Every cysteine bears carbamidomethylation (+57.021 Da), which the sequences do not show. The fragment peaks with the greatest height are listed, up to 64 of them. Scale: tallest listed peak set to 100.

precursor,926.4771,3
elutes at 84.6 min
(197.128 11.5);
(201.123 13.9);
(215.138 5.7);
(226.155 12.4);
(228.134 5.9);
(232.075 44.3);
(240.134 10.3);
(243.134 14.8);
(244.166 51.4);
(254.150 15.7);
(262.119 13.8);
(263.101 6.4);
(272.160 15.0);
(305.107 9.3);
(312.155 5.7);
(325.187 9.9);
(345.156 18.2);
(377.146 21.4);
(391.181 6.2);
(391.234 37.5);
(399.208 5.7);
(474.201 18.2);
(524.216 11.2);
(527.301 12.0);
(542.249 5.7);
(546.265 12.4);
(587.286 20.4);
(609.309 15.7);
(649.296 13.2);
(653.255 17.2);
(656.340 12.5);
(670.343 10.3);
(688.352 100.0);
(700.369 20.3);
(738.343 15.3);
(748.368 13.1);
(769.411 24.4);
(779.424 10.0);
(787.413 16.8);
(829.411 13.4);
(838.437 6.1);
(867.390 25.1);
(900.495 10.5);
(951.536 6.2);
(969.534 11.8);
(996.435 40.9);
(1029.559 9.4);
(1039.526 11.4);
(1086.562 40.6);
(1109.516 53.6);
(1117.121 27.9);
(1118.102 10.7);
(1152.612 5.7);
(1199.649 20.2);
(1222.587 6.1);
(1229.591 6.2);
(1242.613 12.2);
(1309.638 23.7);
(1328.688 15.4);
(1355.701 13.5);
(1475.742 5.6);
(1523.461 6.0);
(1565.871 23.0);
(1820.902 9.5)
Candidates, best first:
* ACIELIEKPMGILSILEEESMFPK (prob. 0.99)
PTMs: only the fixed ones
Error: -0.2 ppm
Matched intensity: 50%
Protein: Myosin heavy chain, muscle (PSYICH_LOCUS1747, A0A9P0CBR1)
Residues: 518-541
Protein's organism: Psylliodes chrysocephalus
Neutral mass: 2776.409 Da
Peptide ends: one end was not made by the enzyme
Residues the ladder does not order: A1-C2, P9-G11, S20-M21, P23-K24
Ion assignments:
- 244.166: y2
- 391.234: y3
- 609.309: y5
- 738.343: y6
- 867.390: y7
- 996.435: y8
- 1109.516: y9
- 1222.587: y10
- 1309.638: y11
- 1820.902: y16
- 1039.526: y18(2+)
- 1152.612: y20(2+)
- 232.075: b2
- 345.156: b3
- 474.201: b4
- 587.286: b5
- 700.369: b6
- 829.411: b7
- 1242.613: b11
- 1355.701: b12
- 226.155: y2-18
- 546.265: y9-18(2+)
- 769.411: b14-18(2+)
- 201.123: LS internal
- 215.138: IE-28 internal
- 243.134: IE internal
- 399.208: PMGI internal

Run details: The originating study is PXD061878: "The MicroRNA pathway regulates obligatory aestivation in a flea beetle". The sample was prepared from Psylliodes chrysocephalus. Sample conditions: material: whole body, adult females (pool of 4). enzyme=trypsin. For these measurements the instrument was Q Exactive and fragmentation was done by HCD.